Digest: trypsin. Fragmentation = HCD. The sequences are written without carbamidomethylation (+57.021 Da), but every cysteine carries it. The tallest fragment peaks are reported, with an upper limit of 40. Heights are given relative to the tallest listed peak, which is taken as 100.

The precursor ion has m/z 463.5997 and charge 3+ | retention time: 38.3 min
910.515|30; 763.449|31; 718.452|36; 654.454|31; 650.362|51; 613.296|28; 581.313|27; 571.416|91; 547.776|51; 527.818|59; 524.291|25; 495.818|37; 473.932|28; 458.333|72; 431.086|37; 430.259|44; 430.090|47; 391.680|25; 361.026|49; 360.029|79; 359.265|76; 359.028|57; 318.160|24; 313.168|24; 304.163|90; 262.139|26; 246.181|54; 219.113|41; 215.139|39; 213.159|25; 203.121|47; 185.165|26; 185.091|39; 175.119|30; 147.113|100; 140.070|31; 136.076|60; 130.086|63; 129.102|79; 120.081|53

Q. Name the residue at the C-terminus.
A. K (lysine).

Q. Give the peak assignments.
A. 147.113 y1, 246.181 y2, 359.265 y3, 458.333 y4, 571.416 y5, 718.452 y6, 129.102 y1-H2O, 130.086 y1-NH3, 654.454 y6-CH4SO, 527.818 y10-H2O 2+

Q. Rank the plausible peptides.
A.
#1 QTSPVSAM[+15.9949]LVLVK [0.99]